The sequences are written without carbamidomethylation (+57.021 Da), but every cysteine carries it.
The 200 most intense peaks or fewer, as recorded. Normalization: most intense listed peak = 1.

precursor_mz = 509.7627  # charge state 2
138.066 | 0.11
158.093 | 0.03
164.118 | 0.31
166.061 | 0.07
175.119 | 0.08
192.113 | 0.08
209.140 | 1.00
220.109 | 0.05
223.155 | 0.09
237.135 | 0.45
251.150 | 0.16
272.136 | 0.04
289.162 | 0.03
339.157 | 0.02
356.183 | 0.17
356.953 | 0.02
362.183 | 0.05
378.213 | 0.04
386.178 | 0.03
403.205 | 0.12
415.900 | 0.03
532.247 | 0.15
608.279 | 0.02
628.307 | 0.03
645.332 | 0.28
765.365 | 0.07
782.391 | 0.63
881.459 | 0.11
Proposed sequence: HVHLENNR
Confidence: firm
Other contenders: none close
Elemental formula: C42H67N17O13
Calculated monoisotopic mass: 1017.5104 Da
Share of listed intensity explained: 82%
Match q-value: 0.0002
Source protein: Chondroadherin (CHAD, A0A9L0TS53)
Observed mass: 1017.511 Da
What each peak is:
175.119  y1
289.162  y2
403.205  y3
532.247  y4
645.332  y5
782.391  y6
881.459  y7
237.135  b2
158.093  y1-NH3
272.136  y2-NH3
386.178  y3-NH3
628.307  y5-NH3
765.365  y6-NH3
356.183  b3-H2O
209.140  a2
223.155  internal HL-CO
251.150  internal HL

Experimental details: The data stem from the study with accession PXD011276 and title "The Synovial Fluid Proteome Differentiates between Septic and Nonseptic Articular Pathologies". Organism: Equus caballus. The proteins were cleaved with trypsin. Run on Q Exactive.